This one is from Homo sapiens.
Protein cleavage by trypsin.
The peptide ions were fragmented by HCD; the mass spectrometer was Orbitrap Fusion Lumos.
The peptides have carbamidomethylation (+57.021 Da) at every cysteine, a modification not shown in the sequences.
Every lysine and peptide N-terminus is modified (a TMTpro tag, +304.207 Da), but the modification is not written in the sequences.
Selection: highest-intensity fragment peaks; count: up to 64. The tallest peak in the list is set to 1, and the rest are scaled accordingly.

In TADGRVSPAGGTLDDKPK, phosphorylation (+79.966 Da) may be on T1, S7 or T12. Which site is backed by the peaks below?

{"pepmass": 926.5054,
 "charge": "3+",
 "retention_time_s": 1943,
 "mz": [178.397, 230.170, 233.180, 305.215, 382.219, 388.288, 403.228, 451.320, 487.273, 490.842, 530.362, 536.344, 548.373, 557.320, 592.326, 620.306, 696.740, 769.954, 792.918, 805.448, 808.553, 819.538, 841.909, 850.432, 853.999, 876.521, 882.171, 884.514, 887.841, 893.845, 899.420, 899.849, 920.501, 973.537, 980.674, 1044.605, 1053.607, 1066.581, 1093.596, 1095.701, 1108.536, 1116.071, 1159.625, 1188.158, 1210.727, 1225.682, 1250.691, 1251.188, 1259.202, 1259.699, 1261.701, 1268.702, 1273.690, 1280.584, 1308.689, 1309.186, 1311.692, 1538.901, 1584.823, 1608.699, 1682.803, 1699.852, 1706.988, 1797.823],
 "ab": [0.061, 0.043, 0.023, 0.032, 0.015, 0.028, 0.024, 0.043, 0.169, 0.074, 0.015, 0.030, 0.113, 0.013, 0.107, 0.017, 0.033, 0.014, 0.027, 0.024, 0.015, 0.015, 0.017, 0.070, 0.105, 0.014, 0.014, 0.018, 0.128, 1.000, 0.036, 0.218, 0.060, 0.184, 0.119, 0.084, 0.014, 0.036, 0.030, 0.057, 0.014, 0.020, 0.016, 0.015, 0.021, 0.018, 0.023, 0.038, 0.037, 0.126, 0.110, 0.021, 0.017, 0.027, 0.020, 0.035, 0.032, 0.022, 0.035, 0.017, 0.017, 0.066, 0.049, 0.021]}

Judged by y11²⁺ at 853.999, y9 at 1538.901 and y11 at 1706.988, the fit is to S7 and not to T12. Modification at S7 explains b5²⁺ at 403.228, b3 at 592.326 and y15²⁺ at 1093.596; modification at T1 does not. It is on S7, making the peptide TADGRVS[+79.9663]PAGGTLDDKPK.

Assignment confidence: 99%
Peak annotations: cleaved tag at 305.22, b5²⁺ at 403.23, y1 at 451.32, b7-H3PO4²⁺ at 487.27, y3²⁺ at 490.84, y2-H2O at 530.36, y2 at 548.37, b3 at 592.33, b9²⁺ at 620.31, y9²⁺ at 769.95, b14-H3PO4²⁺ at 792.92, b5 at 805.45, b14²⁺ at 841.91, b15-H3PO4²⁺ at 850.43, y11²⁺ at 854.00, precursor-H3PO4³⁺ at 893.85, b15²⁺ at 899.42, precursor-H2O³⁺ at 920.50, b7-H3PO4 at 973.54, y3 at 980.67, y15-H3PO4²⁺ at 1044.61, b16-H3PO4²⁺ at 1066.58, y15²⁺ at 1093.60, y4 at 1095.70, y5 at 1210.73, y9 at 1538.90, b14-H3PO4 at 1584.82, b14 at 1682.80, b15-H3PO4 at 1699.85, y11 at 1706.99, b15 at 1797.82